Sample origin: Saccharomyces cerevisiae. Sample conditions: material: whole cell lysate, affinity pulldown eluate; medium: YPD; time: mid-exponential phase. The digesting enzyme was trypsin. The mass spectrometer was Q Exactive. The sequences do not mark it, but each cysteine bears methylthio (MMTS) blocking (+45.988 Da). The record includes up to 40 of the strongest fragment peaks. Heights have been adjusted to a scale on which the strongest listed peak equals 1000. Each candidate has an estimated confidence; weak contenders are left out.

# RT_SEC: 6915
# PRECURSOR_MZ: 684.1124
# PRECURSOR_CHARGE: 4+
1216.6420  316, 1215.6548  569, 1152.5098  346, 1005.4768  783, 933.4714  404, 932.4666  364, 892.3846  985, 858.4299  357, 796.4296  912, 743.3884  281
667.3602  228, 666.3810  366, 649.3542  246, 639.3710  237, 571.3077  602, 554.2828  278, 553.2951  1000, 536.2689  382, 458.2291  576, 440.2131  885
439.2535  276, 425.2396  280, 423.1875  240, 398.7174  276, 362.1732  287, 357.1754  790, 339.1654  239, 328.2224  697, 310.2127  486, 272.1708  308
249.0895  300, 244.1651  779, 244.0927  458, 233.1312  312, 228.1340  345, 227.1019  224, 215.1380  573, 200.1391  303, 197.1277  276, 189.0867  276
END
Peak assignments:
ion	m/z
y4	458.2291
y7 +PIQ	796.4296
y7++	398.7174
y11	1215.6548
b2 +TS	189.0867
Leading candidate: TSNLNFNHIINHLSFGKPIQSHSK
Est. probability: 0.60